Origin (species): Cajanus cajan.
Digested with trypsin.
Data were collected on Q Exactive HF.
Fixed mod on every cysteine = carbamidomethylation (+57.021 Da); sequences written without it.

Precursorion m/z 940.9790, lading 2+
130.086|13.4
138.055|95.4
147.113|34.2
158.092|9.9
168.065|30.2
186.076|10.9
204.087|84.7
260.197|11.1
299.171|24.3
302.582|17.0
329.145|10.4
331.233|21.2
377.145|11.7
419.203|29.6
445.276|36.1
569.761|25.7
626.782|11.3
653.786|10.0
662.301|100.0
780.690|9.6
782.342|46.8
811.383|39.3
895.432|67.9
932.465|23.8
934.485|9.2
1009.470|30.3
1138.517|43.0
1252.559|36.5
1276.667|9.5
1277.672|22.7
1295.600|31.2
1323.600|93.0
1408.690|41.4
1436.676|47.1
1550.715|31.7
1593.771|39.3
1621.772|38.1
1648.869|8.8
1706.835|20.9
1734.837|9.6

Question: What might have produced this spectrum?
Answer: RFDESFINENAINAIK, 99%

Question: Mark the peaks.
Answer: {"130.086": "y1-NH3", "147.113": "y1", "260.197": "y2", "299.171": "int NAI", "331.233": "y3", "419.203": "b3", "445.276": "y4", "569.761": "b9++", "626.782": "b10++", "653.786": "b11-NH3++", "662.301": "b11++", "782.342": "b6", "811.383": "b14++", "895.432": "b7", "932.465": "precursor-NH3++", "1009.470": "b8", "1138.517": "b9", "1252.559": "b10", "1295.600": "a11", "1323.600": "b11", "1408.690": "a12", "1436.676": "b12", "1550.715": "b13", "1593.771": "a14", "1621.772": "b14", "1706.835": "y15-H2O", "1734.837": "b15"}

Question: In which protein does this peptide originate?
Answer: PDZ domain-containing protein (KK1_021095, A0A151UC28), residues 314 to 329.

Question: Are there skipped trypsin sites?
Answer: 1, after R1.

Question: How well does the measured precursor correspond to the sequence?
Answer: That is an error of +0.3 ppm, since the calculated m/z is 940.9787.

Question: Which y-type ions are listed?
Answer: y1, y2, y3 and y4.